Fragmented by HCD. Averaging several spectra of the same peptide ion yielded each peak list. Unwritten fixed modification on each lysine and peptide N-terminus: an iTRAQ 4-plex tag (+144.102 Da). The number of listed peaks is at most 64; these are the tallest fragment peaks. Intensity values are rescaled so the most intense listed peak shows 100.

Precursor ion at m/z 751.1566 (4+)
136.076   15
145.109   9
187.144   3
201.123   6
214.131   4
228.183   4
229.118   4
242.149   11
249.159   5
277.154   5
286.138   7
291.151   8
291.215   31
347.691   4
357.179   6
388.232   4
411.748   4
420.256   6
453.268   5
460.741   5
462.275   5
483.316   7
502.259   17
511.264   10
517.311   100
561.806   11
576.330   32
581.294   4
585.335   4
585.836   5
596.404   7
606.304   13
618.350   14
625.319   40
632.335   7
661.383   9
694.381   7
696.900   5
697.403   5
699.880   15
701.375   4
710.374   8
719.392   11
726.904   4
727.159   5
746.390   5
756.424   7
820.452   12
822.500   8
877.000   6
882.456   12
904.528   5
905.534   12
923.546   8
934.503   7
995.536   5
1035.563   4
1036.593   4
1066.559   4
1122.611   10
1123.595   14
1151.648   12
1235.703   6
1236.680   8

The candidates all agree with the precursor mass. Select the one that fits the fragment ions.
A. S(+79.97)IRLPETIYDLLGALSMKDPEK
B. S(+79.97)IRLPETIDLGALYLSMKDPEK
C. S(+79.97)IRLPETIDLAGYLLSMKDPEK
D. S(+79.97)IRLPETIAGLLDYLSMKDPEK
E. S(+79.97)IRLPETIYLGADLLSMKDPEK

The peptide is S(+79.97)IRLPETIDLGALYLSMKDPEK (B). The b and y ions that match come to 17 for A, 23 for B, 21 for C, 18 for D and 17 for E.

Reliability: 99%
Annotation: 136.076 = imm Y, 145.109 = tag ion, 201.123 = internal LS, 229.118 = internal ID, 242.149 = internal LGA, 249.159 = internal LY-CO, 277.154 = internal LY, 286.138 = internal DLG, 291.151 = b3++, 291.215 = y1, 347.691 = b4++, 357.179 = internal DLGA, 388.232 = internal KD, 411.748 = b6-H3PO4++, 420.256 = y2, 460.741 = b6++, 462.275 = b7-H3PO4++, 483.316 = b3-H3PO4, 502.259 = b7-H2O++, 511.264 = b7++, 517.311 = y3, 561.806 = y7++, 576.330 = b9-H3PO4++, 581.294 = b3, 596.404 = b4-H3PO4, 606.304 = internal SMKD, 618.350 = y8++, 625.319 = b9++, 632.335 = y4, 661.383 = b11-H3PO4++, 694.381 = b4, 696.900 = b12-H3PO4++, 697.403 = b12-H3PO4++ M+1, 699.880 = y9++, 701.375 = b11-H2O++, 710.374 = b11++, 756.424 = y10++, 820.452 = y12++, 822.500 = b6-H3PO4, 877.000 = y13++, 904.528 = y5, 923.546 = b7-H3PO4, 934.503 = y14++, 1035.563 = y6, 1122.611 = y7, 1151.648 = b9-H3PO4, 1235.703 = y8